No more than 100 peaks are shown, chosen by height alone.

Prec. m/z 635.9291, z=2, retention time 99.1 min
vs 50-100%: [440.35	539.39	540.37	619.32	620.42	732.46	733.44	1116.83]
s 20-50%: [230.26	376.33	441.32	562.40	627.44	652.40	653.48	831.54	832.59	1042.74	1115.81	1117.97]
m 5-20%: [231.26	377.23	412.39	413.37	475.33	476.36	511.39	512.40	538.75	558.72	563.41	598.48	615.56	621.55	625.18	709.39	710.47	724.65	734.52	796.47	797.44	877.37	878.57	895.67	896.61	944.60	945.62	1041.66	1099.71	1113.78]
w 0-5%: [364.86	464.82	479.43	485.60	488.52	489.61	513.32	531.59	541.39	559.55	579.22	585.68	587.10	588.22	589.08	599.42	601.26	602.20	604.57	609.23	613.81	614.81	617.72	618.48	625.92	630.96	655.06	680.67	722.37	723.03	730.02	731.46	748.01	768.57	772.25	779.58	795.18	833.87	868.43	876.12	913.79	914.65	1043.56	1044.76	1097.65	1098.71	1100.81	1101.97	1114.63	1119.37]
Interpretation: (+229.16)-PLVIGSVK(+229.16) - confident, 99%
Modified residues: a TMT 6/10/11-plex tag on the N-terminus and a TMT 6/10/11-plex tag on K8
Molecular formula: C54[13C]8H109N11[15N]2O14
Theoretical neutral mass: 1269.8426 Da
Error: +0.8 ppm
Matched intensity: 39%
Backbone bonds with an ion: 7 of 7
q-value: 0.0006
Precursor neutral mass: 1269.844 Da
Matched peaks:
376.33 → y1
377.23 → y1 isotope
412.39 → a2
440.35 → b2
441.32 → b2 isotope
475.33 → y2
511.39 → a3
539.39 → b3
562.40 → y3
563.41 → y3 isotope
619.32 → y4
652.40 → b4
709.39 → b5
732.46 → y5
796.47 → b6
831.54 → y6
895.67 → b7
944.60 → y7

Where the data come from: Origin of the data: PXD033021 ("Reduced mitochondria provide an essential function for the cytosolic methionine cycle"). The sample was taken from Paratrimastix pyriformis. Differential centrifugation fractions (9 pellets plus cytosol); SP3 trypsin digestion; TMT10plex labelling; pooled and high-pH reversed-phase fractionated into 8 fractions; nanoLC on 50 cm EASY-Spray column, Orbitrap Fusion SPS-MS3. Sample details: material: cells; tmt channels: differential centrifugation subcellular fractions (LOPIT). Enzymatic digestion was performed using trypsin. Peptides were fragmented with CID and the spectra were recorded on Orbitrap Fusion. Low-resolution MS/MS; allow 0.5 m/z on fragment masses.